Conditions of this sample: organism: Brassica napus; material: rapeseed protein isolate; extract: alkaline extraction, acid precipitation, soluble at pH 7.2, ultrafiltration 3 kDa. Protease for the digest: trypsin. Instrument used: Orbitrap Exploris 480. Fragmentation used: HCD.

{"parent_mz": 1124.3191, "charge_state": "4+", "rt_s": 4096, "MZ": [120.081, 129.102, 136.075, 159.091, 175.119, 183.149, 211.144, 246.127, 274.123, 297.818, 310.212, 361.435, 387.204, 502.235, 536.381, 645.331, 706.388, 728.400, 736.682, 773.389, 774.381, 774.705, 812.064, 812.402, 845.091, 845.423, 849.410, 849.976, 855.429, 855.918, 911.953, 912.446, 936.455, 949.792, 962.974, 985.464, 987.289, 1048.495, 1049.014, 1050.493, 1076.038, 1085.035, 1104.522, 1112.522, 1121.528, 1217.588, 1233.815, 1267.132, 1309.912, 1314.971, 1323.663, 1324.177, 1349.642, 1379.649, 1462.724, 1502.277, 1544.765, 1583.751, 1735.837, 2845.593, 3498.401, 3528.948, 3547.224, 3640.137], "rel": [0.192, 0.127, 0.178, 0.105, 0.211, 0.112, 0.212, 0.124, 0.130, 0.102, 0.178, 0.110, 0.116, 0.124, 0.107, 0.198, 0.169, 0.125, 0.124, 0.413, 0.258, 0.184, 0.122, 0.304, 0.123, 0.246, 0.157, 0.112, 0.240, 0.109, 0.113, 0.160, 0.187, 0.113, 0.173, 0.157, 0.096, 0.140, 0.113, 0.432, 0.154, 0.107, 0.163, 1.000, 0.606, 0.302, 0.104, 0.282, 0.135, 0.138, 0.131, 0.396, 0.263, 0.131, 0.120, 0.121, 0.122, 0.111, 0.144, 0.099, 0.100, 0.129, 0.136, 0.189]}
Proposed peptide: HGDVIAITAGSSHWIYNTGDQPLVIIC[Carbamidomethyl]LLDIANYQNQLDR, very likely, 90%
Mods: carbamidomethylation on C27 | Theoretical neutral mass: 4493.2438 Da | Mass error: +0.8 ppm | Matched intensity: 63% | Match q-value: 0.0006 | Residues whose order the peaks leave open: H1-I7, T8-N17, T18-D20, C27-L28, D30-I31, N36-D39
Matched peaks:
- 1112.522: b21++
- 1121.528: y9
- 1050.493: y8
- 773.389: y6
- 812.402: b23+++ 13C
- 1217.588: b23++
- 1267.132: b24++
- 1349.642: y11
- 774.381: b22+++
- 845.423: b24+++ 13C
- 211.144: int. PL
- 175.119: y1
- 645.331: y5
- 936.455: y7
- 136.075: Y immonium
- 310.212: int. PLV
- 706.388: b7
- 1104.522: y9-NH3
- 912.446: b17++ 13C
- 1735.837: y14
- 1048.495: b20++
- 1323.663: b25++
- 274.123: int. IC[Carbamidomethyl]
- 502.235: int. C[Carbamidomethyl]LLD
- 246.127: int. IC[Carbamidomethyl]-CO
- 845.091: b24+++
- 812.064: b23+++
- 1462.724: y12
- 387.204: y6++
- 911.953: b17++
- 183.149: int. PL-CO
- 536.381: int. PLVII
- 159.091: W immonium